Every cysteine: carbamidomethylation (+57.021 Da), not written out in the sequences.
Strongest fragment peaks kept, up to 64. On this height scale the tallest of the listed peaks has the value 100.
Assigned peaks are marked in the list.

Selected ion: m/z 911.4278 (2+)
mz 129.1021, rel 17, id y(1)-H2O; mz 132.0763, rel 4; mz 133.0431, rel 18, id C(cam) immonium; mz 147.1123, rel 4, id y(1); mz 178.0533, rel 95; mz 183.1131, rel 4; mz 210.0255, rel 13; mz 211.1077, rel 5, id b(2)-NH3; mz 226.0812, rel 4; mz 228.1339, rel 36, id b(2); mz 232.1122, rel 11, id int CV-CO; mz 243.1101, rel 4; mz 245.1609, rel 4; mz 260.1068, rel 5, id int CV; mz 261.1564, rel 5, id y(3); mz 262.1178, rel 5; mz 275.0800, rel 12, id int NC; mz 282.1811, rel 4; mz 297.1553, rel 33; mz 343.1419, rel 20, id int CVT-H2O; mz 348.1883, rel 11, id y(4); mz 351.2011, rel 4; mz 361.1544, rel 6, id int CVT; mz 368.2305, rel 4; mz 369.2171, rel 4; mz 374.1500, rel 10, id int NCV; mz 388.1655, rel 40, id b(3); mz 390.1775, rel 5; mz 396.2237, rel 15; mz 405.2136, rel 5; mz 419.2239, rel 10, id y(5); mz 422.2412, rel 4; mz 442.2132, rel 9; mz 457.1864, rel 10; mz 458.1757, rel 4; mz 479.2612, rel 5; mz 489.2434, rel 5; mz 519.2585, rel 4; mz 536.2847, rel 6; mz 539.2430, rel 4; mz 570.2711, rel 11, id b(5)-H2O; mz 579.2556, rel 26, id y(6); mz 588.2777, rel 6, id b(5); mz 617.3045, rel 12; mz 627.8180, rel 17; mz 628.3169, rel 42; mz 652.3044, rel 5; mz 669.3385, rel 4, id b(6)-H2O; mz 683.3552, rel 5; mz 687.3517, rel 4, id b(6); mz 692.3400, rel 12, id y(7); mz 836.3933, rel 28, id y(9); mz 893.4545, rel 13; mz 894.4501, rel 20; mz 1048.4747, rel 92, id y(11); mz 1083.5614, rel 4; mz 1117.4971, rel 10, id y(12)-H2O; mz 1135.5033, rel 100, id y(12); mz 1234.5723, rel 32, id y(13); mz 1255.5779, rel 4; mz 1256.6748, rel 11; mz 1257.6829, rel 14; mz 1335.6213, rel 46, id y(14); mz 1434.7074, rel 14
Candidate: LNCVTVSPDGSLCASGGK
Posterior probability: 99%
Alternative assignments: n/a
Modified residues: only the fixed ones | Theoretical neutral mass: 1820.8397 Da | Precursor error: +0.7 ppm | Explained intensity: 58% | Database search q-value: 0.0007 | Measured neutral mass: 1820.841 Da | Cleavage: one end was not made by the enzyme

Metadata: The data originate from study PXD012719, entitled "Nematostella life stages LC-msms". Biological source: Nematostella vectensis. The protease used was trypsin. Spectra from Q Exactive, fragmentation method HCD.